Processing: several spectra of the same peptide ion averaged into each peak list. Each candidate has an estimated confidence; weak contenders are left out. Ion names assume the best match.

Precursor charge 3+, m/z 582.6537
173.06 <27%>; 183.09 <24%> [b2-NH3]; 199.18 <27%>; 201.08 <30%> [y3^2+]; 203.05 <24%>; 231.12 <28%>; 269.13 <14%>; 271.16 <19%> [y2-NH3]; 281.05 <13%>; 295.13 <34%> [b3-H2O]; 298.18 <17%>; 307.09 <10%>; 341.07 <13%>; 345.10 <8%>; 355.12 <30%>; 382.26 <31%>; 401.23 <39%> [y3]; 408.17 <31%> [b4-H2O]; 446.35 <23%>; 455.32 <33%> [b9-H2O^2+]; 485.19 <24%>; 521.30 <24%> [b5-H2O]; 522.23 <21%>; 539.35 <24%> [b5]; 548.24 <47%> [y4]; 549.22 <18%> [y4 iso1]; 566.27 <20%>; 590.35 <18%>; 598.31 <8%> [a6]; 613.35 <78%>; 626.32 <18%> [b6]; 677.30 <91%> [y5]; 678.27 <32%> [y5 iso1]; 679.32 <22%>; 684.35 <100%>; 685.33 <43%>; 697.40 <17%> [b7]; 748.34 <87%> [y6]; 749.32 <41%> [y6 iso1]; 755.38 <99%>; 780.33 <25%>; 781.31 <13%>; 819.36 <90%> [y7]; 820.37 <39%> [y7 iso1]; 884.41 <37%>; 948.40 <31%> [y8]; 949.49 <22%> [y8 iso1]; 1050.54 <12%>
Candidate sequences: {"QAILLSATEAAEM[Oxidation]ILR": "99%"}
Modifications: oxidation on M13
Order not shown by the fragments: Q1-L5, I14-R16

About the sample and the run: This one is from Zea mays. MS/MS fragmentation: HCD. Low-resolution MS/MS; allow 0.5 m/z on fragment masses.